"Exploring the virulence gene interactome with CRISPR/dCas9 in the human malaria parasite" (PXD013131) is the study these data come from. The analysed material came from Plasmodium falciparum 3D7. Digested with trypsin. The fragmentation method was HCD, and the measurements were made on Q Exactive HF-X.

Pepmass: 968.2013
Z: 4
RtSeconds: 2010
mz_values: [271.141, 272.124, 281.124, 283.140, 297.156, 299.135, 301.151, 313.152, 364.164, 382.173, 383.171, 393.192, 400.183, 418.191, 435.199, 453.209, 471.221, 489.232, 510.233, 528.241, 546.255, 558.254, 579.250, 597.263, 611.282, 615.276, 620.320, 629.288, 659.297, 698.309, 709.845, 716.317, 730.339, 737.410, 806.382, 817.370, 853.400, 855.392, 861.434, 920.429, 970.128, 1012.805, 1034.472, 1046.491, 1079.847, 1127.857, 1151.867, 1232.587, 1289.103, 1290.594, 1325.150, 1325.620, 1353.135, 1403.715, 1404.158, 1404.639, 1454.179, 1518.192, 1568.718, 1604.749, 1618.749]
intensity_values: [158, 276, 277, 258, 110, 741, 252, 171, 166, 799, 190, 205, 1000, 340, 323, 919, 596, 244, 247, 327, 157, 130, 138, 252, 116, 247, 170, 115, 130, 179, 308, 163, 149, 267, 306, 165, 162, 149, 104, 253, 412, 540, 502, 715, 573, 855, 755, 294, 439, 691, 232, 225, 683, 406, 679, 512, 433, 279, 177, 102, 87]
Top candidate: GASTTAGSTTGATTGANAVQSKDETADKNAANNGEQVMSR
Estimated probability: 0.90
Mods: none
Theoretical neutral mass: 3868.7729 Da
Mass error: +0.8 ppm
Backbone bonds with an ion: 18 of 39
Observed mass: 3868.776 Da
Labelled peaks:
393.192 → y3
620.320 → y5
806.382 → y7
920.429 → y8
1034.472 → y9
1290.594 → y12
709.845 → y13++
1604.749 → y15
853.400 → y16++
1289.103 → y24++
1353.135 → y26++
1454.179 → y28++
1518.192 → y30++
1568.718 → y31++
1079.847 → y32+++
1127.857 → y34+++
418.191 → b5
489.232 → b6
546.255 → b7
299.135 → b4-H2O
400.183 → b5-H2O
471.221 → b6-H2O
528.241 → b7-H2O
615.276 → b8-H2O
716.317 → b9-H2O
817.370 → b10-H2O